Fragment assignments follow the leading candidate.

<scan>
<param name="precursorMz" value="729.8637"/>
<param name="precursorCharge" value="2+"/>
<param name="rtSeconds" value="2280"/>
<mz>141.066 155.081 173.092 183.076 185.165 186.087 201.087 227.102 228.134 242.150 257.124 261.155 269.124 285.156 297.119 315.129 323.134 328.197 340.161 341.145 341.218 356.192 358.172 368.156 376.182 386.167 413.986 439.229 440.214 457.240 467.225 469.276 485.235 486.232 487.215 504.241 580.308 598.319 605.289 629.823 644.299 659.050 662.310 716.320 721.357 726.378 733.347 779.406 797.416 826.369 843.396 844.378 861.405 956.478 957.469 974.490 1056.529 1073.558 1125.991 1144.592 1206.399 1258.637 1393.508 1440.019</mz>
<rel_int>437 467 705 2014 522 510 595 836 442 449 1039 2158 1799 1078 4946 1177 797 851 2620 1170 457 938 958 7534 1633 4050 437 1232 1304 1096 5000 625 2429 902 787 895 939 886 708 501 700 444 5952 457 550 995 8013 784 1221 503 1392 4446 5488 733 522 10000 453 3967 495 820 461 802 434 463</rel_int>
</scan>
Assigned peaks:
y(2) +NK 261.16
y(3) +D 376.18
y(4) +Q 504.24
y(5) +T 605.29
y(6) +G 662.31
y(7) +A 733.35
y(8) +Q 861.41
y(9) +L 974.49
y(10) +V 1073.56
y(11) +A 1144.59
y(13) +GG 1258.64
y(13)^2+ 629.82
b(2) +EA 201.09
b(4) +GG 315.13
b(5) +A 386.17
b(6) +V 485.24
b(7) +L 598.32
b(8) +Q 726.38
b(9) +A 797.42
y(3)-18 358.17
y(4)-18 486.23
y(4)-17 487.22
y(6)-18 644.30
y(7)-17 716.32
y(8)-18 843.40
y(8)-17 844.38
y(9)-18 956.48
y(9)-17 957.47
y(10)-17 1056.53
b(2)-18 183.08
b(4)-18 297.12
b(5)-18 368.16
b(6)-18 467.23
b(7)-18 580.31
b(9)-18 779.41
a(2) 173.09
a(6) 457.24
internal AGG 186.09
internal GAV 228.13
internal LQ 242.15
internal QAG 257.12
internal GGAV 285.16
internal VLQ 341.22
Best match: EAGGAVLQAGTQDNK (very strong)
Modifications: none; Elemental formula: C59H99N19O24; Mass error: +1.2 ppm; Precursor neutral mass: 1457.713 Da; Order not shown by the fragments: E1-A2, N14-K15

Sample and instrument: Species sampled: Chlamydomonas reinhardtii. Experimental condition: material: soluble secretome of mating gametes; extract: SDS-PAGE gel slice, tryptic digest. The protease here was trypsin. Measured on Orbitrap Fusion.